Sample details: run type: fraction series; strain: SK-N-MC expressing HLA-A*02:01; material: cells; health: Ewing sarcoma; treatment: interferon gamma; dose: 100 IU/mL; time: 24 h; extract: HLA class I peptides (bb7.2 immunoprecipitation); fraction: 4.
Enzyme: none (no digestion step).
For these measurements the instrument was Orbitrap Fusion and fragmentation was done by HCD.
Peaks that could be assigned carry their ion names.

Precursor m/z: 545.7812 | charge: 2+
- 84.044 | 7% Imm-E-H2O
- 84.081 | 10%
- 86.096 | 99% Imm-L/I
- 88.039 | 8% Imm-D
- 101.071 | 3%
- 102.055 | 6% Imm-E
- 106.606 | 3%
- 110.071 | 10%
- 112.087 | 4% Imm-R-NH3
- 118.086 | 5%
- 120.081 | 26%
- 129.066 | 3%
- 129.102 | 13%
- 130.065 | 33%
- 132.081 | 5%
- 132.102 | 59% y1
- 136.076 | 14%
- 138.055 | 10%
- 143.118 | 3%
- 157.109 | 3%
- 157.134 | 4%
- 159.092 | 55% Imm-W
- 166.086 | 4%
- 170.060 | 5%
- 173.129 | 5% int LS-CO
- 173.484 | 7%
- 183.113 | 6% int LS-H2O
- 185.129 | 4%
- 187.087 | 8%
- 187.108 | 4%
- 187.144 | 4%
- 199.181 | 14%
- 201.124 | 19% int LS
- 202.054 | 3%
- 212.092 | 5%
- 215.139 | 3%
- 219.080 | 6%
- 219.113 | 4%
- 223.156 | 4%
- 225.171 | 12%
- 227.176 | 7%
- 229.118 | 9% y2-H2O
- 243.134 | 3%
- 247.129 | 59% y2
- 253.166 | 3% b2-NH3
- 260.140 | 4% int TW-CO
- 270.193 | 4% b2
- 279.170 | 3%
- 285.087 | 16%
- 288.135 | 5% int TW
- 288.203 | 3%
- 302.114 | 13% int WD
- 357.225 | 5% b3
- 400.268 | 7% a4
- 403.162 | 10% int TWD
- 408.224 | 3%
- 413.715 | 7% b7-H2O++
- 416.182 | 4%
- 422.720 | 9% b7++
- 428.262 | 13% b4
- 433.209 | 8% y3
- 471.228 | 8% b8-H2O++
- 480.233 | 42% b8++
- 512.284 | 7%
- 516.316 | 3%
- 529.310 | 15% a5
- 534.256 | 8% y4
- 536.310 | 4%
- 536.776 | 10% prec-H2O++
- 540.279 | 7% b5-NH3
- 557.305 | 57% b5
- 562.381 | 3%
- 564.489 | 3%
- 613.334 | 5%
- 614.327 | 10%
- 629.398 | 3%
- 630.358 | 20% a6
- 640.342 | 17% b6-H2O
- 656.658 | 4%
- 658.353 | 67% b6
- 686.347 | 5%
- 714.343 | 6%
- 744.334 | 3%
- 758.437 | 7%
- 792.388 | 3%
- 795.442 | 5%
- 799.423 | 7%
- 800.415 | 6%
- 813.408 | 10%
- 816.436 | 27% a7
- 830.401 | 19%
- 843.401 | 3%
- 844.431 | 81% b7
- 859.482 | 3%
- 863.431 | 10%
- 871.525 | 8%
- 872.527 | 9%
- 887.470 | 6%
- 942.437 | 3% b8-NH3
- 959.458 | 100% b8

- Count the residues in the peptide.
  A total of 9 residues.

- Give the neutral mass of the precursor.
  1089.548 Da [(m/z − 1.00728) × 2].

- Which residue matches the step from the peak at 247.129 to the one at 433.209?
  Subtraction gives 186.080, which matches the residue mass of tryptophan (W) (186.079).

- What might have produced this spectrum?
  RLSAETWDL
Posterior probability: 99%
Alternatives: -
Apparently also in the isolation window: AM[Oxidation]IELVERL/2 at m/z 545.30, with 219.080 b2, 288.203 y2, 516.316 y4, 629.398 y5, 758.437 y6, 871.525 y7